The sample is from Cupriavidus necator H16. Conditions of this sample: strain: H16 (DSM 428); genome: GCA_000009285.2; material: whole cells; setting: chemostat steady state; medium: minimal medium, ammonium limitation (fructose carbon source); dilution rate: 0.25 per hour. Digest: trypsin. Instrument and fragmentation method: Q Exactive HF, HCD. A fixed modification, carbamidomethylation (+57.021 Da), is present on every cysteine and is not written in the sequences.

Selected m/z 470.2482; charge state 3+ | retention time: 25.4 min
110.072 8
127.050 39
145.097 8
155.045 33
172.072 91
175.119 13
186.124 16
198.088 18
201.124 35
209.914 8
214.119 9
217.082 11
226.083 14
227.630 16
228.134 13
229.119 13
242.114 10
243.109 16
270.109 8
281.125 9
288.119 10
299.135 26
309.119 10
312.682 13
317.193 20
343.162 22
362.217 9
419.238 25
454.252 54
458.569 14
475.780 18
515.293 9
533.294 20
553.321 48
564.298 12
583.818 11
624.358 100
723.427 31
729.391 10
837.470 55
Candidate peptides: {"GNATDINVAVHAAR": "very high"}
Error: +0.6 ppm | Intensity explained: 81% | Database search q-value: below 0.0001 | From protein: Aldehyde dehydrogenase family protein (H16_A0745, Q0KDM8) | Protein positions: 37-50 | Precursor neutral mass: 1407.723 Da | Residues whose order the peaks leave open: G1-N2
Fragment ions: 110.07 imm. H; 155.05 b2-NH3; 172.07 b2; 175.12 y1; 186.12 NV-CO internal; 201.12 DI-CO internal; 214.12 NV internal; 217.08 TD internal; 226.08 b3-NH3; 227.63 y4(2+); 228.13 IN internal; 229.12 DI internal; 243.11 b3; 270.11 ATD-H2O internal; 288.12 ATD internal; 312.68 y6(2+); 317.19 y3; 343.16 DIN internal; 362.22 y7(2+); 419.24 y8(2+); 454.25 y4; 475.78 y9(2+); 533.29 y10(2+); 553.32 y5; 583.82 y11(2+); 624.36 y6; 723.43 y7; 837.47 y8